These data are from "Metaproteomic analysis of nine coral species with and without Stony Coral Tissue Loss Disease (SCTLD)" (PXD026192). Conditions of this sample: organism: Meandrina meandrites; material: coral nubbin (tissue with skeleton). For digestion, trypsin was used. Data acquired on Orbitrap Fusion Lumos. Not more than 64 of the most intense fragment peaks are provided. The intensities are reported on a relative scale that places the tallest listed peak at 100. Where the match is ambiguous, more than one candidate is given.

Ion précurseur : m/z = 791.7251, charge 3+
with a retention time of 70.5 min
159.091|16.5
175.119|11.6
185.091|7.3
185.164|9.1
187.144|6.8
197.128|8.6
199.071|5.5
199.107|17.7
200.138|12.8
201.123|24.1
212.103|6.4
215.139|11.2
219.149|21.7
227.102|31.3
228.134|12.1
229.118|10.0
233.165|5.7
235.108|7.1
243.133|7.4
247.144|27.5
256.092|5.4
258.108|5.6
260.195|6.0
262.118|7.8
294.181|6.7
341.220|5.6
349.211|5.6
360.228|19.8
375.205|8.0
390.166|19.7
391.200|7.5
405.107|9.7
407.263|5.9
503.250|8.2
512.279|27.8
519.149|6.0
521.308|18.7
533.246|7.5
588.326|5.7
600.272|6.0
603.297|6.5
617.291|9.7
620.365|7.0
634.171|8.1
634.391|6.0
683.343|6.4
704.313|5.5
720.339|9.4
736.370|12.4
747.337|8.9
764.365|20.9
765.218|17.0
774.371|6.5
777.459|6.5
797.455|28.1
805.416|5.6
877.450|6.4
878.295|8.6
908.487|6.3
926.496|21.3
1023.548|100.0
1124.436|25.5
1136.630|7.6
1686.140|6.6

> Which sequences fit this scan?
VFIMDNC[Carbamidomethyl]EDLIPEYLNFIK
Confidence in the match: near certain, 99%

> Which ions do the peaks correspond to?
| m/z | ion |
|---|---|
| 199.11 | int(PE-28) |
| 200.14 | int(LN-28) |
| 201.12 | int(DL-28) |
| 219.15 | a2 |
| 227.10 | int(PE) |
| 228.13 | int(LN) |
| 229.12 | int(DL) |
| 247.14 | b2 |
| 260.20 | y2 |
| 262.12 | int(NF) |
| 360.23 | b3 |
| 375.21 | int(LNF) |
| 390.17 | int(PEY) |
| 391.20 | int(YLN) |
| 405.11 | int(C[Carbamidomethyl]ED) |
| 407.26 | y3 |
| 503.25 | int(IPEY) |
| 512.28 | y8(2+) |
| 519.15 | int(DNC[Carbamidomethyl]E) |
| 521.31 | y4 |
| 617.29 | int(PEYLN) |
| 634.39 | y5 |
| 720.34 | b6 |
| 764.37 | int(PEYLNF) |
| 797.46 | y6 |
| 908.49 | y7-18 |
| 926.50 | y7 |
| 1023.55 | y8 |
| 1124.44 | b9 |
| 1136.63 | y9 |

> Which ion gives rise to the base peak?
The ion y8 accounts for m/z 1023.548: the last 8 residues (PEYLNFIK), charge 1+.